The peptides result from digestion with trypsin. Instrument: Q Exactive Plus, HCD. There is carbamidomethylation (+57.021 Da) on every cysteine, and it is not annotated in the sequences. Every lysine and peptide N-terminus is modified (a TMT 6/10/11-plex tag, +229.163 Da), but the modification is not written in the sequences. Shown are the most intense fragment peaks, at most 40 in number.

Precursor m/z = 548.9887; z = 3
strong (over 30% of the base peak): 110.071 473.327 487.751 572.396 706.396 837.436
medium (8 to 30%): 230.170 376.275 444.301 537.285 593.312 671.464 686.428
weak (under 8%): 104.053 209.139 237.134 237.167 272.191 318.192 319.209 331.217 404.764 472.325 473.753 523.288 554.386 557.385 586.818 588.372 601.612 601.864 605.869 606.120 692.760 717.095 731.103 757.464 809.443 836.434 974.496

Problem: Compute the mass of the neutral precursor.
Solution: Using (m/z − 1.00728) × 3, the mass is 1643.944 Da.

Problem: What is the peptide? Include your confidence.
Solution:
- TFDLMHVVPK (prob. 0.99)

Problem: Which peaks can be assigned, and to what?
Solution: 473.327 y2 | 837.436 b5 | 110.071 H immonium | 487.751 b6++ | 706.396 b4 | 572.396 y3 | 593.312 b3 | 230.170 whole tag | 376.275 y1 | 671.464 y4 | 537.285 b7++ | 809.443 a5 | 974.496 b6 | 237.134 int(HV) | 104.053 M immonium | 331.217 b1 | 209.139 int(HV-CO) | 404.764 y5++ | 586.818 b8++ | 237.167 y2++ | 554.386 y3-H2O

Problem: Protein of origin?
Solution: FAD/NAD(P)-binding domain-containing protein (CTHT_0049480, G0SBA1, Chaetomium thermophilum), residues 294 to 303.

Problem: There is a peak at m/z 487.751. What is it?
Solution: The ion b6++ accounts for m/z 487.751: the first 6 residues (TFDLMH), charge 2+.